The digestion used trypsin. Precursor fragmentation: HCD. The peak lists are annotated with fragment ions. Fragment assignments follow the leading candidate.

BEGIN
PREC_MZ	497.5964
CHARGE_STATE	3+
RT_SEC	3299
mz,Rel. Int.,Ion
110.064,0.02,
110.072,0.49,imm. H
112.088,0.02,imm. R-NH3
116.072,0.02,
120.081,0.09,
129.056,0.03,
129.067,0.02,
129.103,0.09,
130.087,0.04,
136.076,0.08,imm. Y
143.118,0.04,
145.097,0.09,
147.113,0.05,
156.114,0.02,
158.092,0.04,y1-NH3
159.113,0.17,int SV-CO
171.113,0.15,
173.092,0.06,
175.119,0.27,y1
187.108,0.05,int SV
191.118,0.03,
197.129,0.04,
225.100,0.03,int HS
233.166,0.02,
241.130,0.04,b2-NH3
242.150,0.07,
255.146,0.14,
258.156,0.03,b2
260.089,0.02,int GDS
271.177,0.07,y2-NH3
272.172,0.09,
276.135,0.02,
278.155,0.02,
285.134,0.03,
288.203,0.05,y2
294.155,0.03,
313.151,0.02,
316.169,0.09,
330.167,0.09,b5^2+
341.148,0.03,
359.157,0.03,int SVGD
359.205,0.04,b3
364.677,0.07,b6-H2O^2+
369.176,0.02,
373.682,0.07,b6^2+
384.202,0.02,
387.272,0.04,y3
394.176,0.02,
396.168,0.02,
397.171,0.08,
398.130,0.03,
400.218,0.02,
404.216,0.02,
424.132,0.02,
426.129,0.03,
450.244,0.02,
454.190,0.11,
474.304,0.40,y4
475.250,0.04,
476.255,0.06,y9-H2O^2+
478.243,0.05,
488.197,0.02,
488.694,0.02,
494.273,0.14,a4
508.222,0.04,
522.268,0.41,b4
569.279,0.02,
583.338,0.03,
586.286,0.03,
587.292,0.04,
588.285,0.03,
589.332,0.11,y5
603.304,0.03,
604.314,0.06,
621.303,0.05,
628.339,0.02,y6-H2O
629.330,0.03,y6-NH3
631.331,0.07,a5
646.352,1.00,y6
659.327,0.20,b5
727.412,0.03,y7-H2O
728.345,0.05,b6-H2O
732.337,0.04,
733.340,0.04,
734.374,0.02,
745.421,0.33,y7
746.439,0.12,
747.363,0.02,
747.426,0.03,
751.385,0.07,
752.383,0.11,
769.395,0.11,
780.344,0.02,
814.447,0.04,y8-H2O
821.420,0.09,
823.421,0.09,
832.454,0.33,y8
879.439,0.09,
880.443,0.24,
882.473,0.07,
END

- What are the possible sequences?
  TRTYHSVGDSVLR
Certainty: firm, 99%
Competing matches: none in contention
Apparently also in the isolation window: LGAFQAQEK (2+), giving y1 147.11, b2 171.11, b3 242.15, y3 404.22, y4 475.25, y7 821.42